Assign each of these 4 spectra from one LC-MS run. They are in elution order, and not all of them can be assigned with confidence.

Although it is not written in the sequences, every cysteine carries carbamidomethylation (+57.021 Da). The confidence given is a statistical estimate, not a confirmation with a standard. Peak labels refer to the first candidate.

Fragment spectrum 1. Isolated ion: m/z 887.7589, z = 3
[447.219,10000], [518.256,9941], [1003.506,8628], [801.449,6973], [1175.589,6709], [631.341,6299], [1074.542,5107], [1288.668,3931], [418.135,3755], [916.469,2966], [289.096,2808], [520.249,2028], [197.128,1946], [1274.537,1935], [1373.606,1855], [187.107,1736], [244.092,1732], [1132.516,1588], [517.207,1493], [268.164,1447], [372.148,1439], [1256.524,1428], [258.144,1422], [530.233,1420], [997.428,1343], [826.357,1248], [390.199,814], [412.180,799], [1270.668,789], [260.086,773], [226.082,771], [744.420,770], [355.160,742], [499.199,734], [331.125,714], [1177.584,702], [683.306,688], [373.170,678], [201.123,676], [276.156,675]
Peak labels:
| m/z | ion |
|---|---|
| 276.156 | y2 +EK |
| 390.199 | y3 +N |
| 447.219 | y4 +G |
| 518.256 | y5 +A |
| 631.341 | y6 +L |
| 744.420 | y7 +L |
| 801.449 | y8 +G |
| 916.469 | y9 +D |
| 1003.506 | y10 +S |
| 1074.542 | y11 +A |
| 1175.589 | y12 +T |
| 1288.668 | y13 +L |
| 187.107 | b2 +VS |
| 826.357 | b9 |
| 997.428 | b12 +GGG |
| 1274.537 | b15 +YGG |
| 1373.606 | b16 +V |
| 258.144 | y2-H2O |
| 373.170 | y3-NH3 |
| 1270.668 | y13-H2O |
| 1256.524 | b15-H2O |
| 226.082 | internal NE-H2O |
| 244.092 | internal NE |
| 260.086 | internal SDG |
| 331.125 | internal ASDG |
| 372.148 | internal AGNE |
Leading candidate: VSSSSSGAYGGGYGGVLTASDGLLAGNEK, very strong, 99%
Molecular formula: C112H177N31O44
Mass error: -0.6 ppm
Share of listed intensity explained: 79%
Species: Homo sapiens
Observed mass: 2660.255 Da
Order not shown by the fragments: V1-S2, S3-Y9, Y13-G15, E28-K29

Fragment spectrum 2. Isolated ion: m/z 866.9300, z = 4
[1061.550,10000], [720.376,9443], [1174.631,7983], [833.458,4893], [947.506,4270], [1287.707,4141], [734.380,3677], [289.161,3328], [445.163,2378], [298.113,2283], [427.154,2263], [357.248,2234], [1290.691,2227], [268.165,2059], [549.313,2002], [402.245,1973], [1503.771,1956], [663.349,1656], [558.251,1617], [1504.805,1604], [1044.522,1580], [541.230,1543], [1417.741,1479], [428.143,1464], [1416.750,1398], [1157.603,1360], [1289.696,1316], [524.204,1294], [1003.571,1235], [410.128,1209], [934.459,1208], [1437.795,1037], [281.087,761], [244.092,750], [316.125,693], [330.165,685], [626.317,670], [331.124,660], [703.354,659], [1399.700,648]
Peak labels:
| m/z | ion |
|---|---|
| 289.161 | y2 +NR |
| 402.245 | y3 +I |
| 549.313 | y4 +F |
| 663.349 | y5 +N |
| 720.376 | y6 +G |
| 833.458 | y7 +L |
| 947.506 | y8 +N |
| 1061.550 | y9 +N |
| 1174.631 | y10 +L |
| 1287.707 | y11 +L |
| 1416.750 | y12 +E |
| 1503.771 | y13 +S |
| 703.354 | y6-NH3 |
| 1044.522 | y9-NH3 |
| 1157.603 | y10-NH3 |
| 244.092 | internal QD |
| 298.113 | internal NNS-H2O |
| 316.125 | internal NNS |
| 330.165 | internal TDL |
| 331.124 | internal QDS |
| 445.163 | internal NNSE |
Leading candidate: (+42.01)-EGQDSAFSWTDLLLKNNSELLNNLGNFINR, strong, 90%
Molecular formula: C152H234N42O51
Mass error: -2.9 ppm
Share of listed intensity explained: 68%
Species: Homo sapiens
Observed mass: 3463.691 Da
Order not shown by the fragments: E1-N17, N29-R30

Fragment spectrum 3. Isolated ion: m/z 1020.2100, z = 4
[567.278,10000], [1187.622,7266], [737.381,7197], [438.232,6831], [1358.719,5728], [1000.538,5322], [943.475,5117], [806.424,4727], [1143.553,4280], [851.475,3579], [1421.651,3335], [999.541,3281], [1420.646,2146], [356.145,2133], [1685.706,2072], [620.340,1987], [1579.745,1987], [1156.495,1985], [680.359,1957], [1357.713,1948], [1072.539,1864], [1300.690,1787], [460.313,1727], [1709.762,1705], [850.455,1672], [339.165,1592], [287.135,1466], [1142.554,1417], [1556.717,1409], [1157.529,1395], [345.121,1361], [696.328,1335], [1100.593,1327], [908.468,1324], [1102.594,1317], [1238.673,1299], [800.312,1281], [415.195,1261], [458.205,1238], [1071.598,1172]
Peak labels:
| m/z | ion |
|---|---|
| 460.313 | y4 |
| 620.340 | y5 +C |
| 806.424 | y6 +W |
| 943.475 | y7 +H |
| 1072.539 | y8 +E |
| 1143.553 | y9 +A |
| 1420.646 | y11 +NY |
| 287.135 | b3 +AQS |
| 800.312 | b7 |
| 1156.495 | b10 +KLD |
| 1685.706 | b14 |
| 345.121 | internal PCS |
| 415.195 | internal LDW |
| 458.205 | internal PCSL |
| 1421.651 | y11 13C |
Leading candidate: AQSTCHDKLDWLDDPCSLNIESANYAEHWCSLLK at M+1, weak, 55% / AQSTCHDKLDWLDDPCSLNIESAN(+0.98)YAEHWCSLLK, very weak, 30% / AQSTCHDKLDWLDDPCSLN(+0.98)IESANYAEHWCSLLK, very weak, 5%
Observed mass: 4076.811 Da (M+1 peak)

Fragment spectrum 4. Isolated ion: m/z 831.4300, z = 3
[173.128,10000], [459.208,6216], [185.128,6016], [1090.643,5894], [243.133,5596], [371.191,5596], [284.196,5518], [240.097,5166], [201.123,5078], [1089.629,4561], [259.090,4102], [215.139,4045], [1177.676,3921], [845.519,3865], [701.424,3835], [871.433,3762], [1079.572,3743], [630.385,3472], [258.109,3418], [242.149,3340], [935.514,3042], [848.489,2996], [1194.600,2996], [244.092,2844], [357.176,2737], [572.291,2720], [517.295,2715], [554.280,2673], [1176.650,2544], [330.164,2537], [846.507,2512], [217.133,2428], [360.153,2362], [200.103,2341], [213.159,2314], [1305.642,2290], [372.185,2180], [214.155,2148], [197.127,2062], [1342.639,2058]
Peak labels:
| m/z | ion |
|---|---|
| 517.295 | y4 |
| 630.385 | y5 +L |
| 701.424 | y6 +A |
| 848.489 | y7 +F |
| 935.514 | y8 +S |
| 1079.572 | y10 +GS |
| 1194.600 | y11 +D |
| 201.123 | b2 +TV |
| 330.164 | b3 +E |
| 459.208 | b4 +E |
| 572.291 | b5 +I |
| 1305.642 | y12-NH3 |
| 554.280 | b5-H2O |
| 173.128 | a2 |
| 357.176 | internal IEN |
| 371.191 | internal LEQ |
Leading candidate: TVEEIIENLQQDGSSFALEQLK at M+1, strong, 85%
Molecular formula: C108H175N27O40
Share of listed intensity explained: 42%
Species: Homo sapiens
Observed mass: 2491.268 Da (M+1 peak)
Order not shown by the fragments: T1-V2, I6-Q11, G13-S14, E19-K22

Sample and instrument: Sample source (organism): Homo sapiens. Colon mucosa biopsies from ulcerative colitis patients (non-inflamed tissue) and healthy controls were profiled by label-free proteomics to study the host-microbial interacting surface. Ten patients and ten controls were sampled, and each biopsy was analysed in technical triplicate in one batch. The sample: material: colon mucosa biopsy (sigmoid); clinical group: healthy control; method: nanoLC C18, Q Exactive Plus, positive DDA, label-free. The experiment used HCD for fragmentation.